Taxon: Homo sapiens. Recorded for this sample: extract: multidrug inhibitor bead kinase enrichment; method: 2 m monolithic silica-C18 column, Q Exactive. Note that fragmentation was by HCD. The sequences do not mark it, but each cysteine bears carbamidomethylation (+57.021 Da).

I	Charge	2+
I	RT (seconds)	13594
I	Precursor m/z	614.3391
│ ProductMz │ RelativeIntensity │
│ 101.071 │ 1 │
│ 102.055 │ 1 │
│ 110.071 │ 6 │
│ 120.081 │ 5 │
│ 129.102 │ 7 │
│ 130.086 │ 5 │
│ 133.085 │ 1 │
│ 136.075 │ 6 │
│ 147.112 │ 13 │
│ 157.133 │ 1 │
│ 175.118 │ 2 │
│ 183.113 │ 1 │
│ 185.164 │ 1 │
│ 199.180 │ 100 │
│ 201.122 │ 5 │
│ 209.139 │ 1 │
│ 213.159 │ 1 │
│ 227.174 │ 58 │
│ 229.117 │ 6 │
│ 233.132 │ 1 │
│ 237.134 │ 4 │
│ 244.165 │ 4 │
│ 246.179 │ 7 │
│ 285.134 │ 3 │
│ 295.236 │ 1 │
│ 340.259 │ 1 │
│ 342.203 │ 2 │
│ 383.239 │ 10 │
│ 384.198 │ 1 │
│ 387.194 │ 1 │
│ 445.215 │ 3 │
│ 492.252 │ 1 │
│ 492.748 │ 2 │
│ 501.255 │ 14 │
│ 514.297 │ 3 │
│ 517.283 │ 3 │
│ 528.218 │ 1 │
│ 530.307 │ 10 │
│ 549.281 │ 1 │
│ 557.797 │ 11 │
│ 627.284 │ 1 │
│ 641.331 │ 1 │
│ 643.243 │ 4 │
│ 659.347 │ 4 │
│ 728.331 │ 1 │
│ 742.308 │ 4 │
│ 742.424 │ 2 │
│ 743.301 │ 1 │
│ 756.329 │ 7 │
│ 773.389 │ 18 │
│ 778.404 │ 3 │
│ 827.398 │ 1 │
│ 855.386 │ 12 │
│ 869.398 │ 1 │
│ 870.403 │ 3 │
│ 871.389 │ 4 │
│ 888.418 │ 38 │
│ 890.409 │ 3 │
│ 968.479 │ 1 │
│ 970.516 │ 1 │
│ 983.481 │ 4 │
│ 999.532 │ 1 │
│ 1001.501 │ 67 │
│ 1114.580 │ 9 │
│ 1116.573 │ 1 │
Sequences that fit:
1. ILLDNEFHVK, probability 99%
Modifications: none
Molecular formula: C57H90N14O16
Monoisotopic mass: 1226.6659 Da
Source protein: Receptor-interacting serine/threonine-protein kinase 2 (RIPK2, O43353)
Residues: 152-161
Species: Homo sapiens
Neutral mass: 1226.664 Da
Stretches of unproven order: none
Assigned peaks:
| m/z | ion |
|---|---|
| 102.06 | imm(E) |
| 110.07 | imm(H) |
| 120.08 | imm(F) |
| 129.10 | y1-H2O |
| 130.09 | y1-NH3 |
| 147.11 | y1 |
| 199.18 | a2 |
| 201.12 | int(LD-CO) |
| 209.14 | int(HV-CO) |
| 227.17 | b2 |
| 229.12 | int(LD) |
| 237.13 | int(HV) |
| 246.18 | y2 |
| 285.13 | int(FH) |
| 340.26 | b3 |
| 342.20 | int(LLD) |
| 383.24 | y3 |
| 492.25 | y8-H2O^2 |
| 501.26 | y8^2 |
| 528.22 | int(NEFH) |
| 530.31 | y4 |
| 549.28 | y9-NH3^2 |
| 557.80 | y9^2 |
| 659.35 | y5 |
| 773.39 | y6 |
| 870.40 | y7-H2O |
| 871.39 | y7-NH3 |
| 888.42 | y7 |
| 1001.50 | y8 |
| 1114.58 | y9 |